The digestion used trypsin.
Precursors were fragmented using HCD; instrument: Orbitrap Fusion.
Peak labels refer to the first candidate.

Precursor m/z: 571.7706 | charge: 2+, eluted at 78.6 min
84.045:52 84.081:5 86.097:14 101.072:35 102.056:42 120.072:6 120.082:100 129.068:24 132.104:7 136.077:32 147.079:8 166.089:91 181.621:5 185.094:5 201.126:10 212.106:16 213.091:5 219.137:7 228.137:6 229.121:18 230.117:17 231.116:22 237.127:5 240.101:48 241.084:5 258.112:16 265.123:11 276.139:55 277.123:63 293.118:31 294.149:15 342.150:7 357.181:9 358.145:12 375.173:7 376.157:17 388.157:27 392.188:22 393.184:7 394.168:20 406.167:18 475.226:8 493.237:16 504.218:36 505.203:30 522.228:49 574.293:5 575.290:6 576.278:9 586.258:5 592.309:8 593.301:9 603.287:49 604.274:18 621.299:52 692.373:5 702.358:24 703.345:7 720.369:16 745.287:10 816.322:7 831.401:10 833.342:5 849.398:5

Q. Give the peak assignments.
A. y1 +F = 166.089; y2 +Q = 294.149; b2 +QT = 230.117; b3 +Y = 393.184; b4 +E = 522.228; b5 +V = 621.299; b6 +V = 720.369; y2-H2O = 276.139; y2-NH3 = 277.123; y3-NH3 = 406.167; b2-H2O = 212.106; b2-NH3 = 213.091; b3-H2O = 375.173; b3-NH3 = 376.157; b4-H2O = 504.218; b4-NH3 = 505.203; b5-H2O = 603.287; b5-NH3 = 604.274; b6-H2O = 702.358; b6-NH3 = 703.345; b7-H2O = 831.401; a1 = 101.072; a5 = 593.301; a6 = 692.373; internal EV-CO = 201.126; internal EV = 229.121; internal TY-CO = 237.127; internal EQ-H2O = 240.101; internal EQ = 258.112; internal TY = 265.123; internal YE = 293.118; internal VEQ = 357.181; internal YEV = 392.188; internal TYE = 394.168; internal TYEV = 493.237; imm E-H2O = 84.045; imm E = 102.056; imm F = 120.082; imm Y = 136.077

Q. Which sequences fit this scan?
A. {"QTYEVVEQF": "near certain, 99%"}

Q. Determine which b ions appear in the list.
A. b2, b3, b4, b5 and b6.

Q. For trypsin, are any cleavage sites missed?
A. None present.

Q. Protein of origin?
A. DEAD-box ATP-dependent RNA helicase 35 (RH35, Q9LU46), residues 237 to 245.